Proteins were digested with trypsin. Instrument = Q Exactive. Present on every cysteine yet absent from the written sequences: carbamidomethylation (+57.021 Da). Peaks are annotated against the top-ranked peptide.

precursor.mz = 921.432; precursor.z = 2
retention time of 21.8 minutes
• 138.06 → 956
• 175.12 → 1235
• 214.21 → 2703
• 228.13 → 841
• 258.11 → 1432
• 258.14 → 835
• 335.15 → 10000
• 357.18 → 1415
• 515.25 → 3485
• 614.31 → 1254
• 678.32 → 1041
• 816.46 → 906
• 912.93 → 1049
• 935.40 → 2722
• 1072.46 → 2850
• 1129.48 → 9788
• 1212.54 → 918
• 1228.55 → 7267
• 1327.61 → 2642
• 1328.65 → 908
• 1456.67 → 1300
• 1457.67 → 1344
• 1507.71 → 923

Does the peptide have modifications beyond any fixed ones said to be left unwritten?
No.

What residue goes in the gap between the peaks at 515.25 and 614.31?
Here the gap is 99.06, a match for valine (V) with its residue mass of 99.07.

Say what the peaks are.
[(175.12, "y1+ +R"), (335.15, "y2+ +C"), (935.40, "y7+"), (1072.46, "y8+ +H"), (1129.48, "y9+ +G"), (1228.55, "y10+ +V"), (1327.61, "y11+ +V"), (1456.67, "y12+ +E"), (258.14, "b3+ +SAV"), (515.25, "b5+ +QE"), (614.31, "b6+ +V"), (1507.71, "b14+"), (912.93, "p-NH3++"), (228.13, "internal VQ"), (258.11, "internal QE"), (357.18, "internal VQE"), (1457.67, "y12+ iso1")]

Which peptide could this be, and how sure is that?
SAVQEVVGHENNKDCR (almost certain)

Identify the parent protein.
Coronin (DPMN_056136, A0A9D4CR63), residues 207 to 222.

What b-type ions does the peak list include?
b3, b5, b6 and b14.

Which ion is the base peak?
m/z 335.15, ion y2+, the last 2 residues (CR), charge 1+.